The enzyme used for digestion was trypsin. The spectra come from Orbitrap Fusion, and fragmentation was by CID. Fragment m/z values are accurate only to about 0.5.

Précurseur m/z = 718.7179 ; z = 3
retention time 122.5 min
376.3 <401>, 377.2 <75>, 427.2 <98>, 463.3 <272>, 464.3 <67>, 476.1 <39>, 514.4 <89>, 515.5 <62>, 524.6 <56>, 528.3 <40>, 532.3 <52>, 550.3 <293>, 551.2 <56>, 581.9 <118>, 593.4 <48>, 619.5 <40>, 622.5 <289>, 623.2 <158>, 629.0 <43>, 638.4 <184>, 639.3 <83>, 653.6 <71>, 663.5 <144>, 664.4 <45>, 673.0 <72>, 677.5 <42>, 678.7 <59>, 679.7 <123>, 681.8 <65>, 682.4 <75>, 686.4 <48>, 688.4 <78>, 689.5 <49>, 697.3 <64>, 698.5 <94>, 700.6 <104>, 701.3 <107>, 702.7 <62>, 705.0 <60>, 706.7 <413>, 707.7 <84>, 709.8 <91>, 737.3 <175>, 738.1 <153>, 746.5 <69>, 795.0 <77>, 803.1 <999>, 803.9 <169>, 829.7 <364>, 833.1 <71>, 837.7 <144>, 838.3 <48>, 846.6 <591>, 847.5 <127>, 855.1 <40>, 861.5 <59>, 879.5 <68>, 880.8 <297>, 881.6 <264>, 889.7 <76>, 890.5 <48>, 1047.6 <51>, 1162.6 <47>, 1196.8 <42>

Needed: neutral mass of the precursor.
Take the m/z, subtract 1.00728, multiply what remains by 3, and you get 2153.132 Da.

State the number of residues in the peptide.
16 residues in total.

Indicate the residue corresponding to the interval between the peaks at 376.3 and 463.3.
The two peaks differ by 87.0; this matches serine (S), residue mass 87.0.

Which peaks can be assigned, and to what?
376.3,y1 +K(tmt)
463.3,y2 +S
550.3,y3 +S
663.5,y4 +I
879.5,y6 +SE
1047.6,b8
1162.6,b9 +D
581.9,b9++
746.5,b12++ +LSE
803.1,b13++ +I
846.6,b14++ +S
514.4,b3-H2O
837.7,b14-H2O++
638.4,b10++ or y10-H2O++
377.2,y1 M+1
464.3,y2 M+1
551.2,y3 M+1
664.4,y4 M+1

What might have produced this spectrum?
1. (tmt)-AC(cam)AVETSVDLSEISSK(tmt): 0.99

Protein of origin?
Cell division cycle-associated protein 2 (CDCA2, Q69YH5), residues 234 to 249.